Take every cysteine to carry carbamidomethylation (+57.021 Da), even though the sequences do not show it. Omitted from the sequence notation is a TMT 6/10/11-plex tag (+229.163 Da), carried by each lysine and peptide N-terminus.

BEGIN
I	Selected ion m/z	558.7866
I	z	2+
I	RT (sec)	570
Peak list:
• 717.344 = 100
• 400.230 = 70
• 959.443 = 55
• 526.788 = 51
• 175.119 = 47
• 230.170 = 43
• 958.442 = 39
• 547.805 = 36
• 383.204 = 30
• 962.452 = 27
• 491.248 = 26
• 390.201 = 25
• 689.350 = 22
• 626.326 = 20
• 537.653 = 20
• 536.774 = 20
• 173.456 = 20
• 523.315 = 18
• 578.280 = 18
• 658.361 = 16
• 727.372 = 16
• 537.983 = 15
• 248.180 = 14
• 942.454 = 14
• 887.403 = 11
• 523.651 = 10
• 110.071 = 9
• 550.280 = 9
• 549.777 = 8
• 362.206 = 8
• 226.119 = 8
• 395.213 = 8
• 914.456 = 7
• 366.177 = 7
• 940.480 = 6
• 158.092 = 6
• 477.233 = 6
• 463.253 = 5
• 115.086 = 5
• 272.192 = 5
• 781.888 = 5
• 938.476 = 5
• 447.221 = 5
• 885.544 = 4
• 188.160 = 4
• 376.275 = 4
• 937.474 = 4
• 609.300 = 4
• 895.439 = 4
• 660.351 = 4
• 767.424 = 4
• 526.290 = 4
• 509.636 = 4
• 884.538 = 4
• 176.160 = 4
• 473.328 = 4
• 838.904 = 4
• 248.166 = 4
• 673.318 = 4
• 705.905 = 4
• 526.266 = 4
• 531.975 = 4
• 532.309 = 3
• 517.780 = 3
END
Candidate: CTPEPQR
Certainty: 75%
Not ruled out: -
Precursor neutral mass: 1115.559 Da
Ion assignments: 175.119 [y1] | 400.230 [y3] | 626.326 [y5] | 727.372 [y6] | 390.201 [b1] | 491.248 [b2] | 717.344 [b4] | 942.454 [b6] | 158.092 [y1-NH3] | 383.204 [y3-NH3] | 609.300 [y5-NH3] | 362.206 [a1] | 463.253 [a2] | 689.350 [a4] | 914.456 [a6] | 549.777 [p-H2O^2] | 230.170 [intact tag] | 550.280 [p-H2O^2 M+1]

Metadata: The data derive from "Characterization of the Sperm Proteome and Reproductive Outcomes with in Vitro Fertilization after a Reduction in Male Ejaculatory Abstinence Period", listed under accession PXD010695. Sample origin: Homo sapiens. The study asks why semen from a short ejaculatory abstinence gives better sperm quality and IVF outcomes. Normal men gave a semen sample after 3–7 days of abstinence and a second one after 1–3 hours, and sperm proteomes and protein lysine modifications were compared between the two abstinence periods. Conditions of this sample: material: sperm from semen; clinical group: normal. Enzyme: trypsin. These are HCD spectra acquired on Orbitrap Fusion.